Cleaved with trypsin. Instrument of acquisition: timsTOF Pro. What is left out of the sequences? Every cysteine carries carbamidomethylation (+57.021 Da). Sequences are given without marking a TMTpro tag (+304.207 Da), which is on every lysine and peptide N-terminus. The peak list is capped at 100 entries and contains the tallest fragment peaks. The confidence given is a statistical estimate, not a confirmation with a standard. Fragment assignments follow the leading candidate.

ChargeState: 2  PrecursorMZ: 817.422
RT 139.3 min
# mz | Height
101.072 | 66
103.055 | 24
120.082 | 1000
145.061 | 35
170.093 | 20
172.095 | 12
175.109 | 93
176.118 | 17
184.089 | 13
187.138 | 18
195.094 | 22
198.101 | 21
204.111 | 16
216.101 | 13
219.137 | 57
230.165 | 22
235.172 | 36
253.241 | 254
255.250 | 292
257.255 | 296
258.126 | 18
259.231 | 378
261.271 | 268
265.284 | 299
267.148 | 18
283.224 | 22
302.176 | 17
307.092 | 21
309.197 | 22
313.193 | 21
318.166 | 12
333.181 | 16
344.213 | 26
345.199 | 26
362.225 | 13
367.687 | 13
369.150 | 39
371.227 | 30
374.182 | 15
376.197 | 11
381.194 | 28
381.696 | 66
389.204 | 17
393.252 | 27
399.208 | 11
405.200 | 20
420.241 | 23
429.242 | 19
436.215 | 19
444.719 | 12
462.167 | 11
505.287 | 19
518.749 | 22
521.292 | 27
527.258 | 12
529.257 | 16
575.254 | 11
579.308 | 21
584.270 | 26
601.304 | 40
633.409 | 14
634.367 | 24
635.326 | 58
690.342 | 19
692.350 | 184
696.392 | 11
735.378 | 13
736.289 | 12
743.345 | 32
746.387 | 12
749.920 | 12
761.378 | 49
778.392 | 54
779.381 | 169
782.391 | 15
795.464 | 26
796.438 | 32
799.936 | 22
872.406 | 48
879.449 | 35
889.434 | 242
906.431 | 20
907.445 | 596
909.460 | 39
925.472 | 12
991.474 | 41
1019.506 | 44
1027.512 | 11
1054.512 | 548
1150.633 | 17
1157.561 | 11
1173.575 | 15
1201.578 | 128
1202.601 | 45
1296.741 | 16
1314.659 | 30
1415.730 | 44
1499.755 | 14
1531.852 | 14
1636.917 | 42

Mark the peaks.
219.137: y2
420.241: b1
521.292: b2
635.326: b3
692.350: b4
779.381: b5
907.445: b6
1054.512: b7
1201.578: b8
1314.659: b9
1415.730: b10
302.176: y3-18
925.472: y8-17
761.378: b5-18
889.434: b6-18
1499.755: b11-17
879.449: a6
145.061: internal-GS
101.072: immonium Q
120.082: immonium F

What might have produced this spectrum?
#1 DTNGSQFFITTV	secure

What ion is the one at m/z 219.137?
The peak at m/z 219.137 belongs to y2, i.e. the last 2 residues (TV), charge 1+.

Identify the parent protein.
Peptidyl-prolyl cis-trans isomerase (Ppib, G3H533), residues 146 to 157.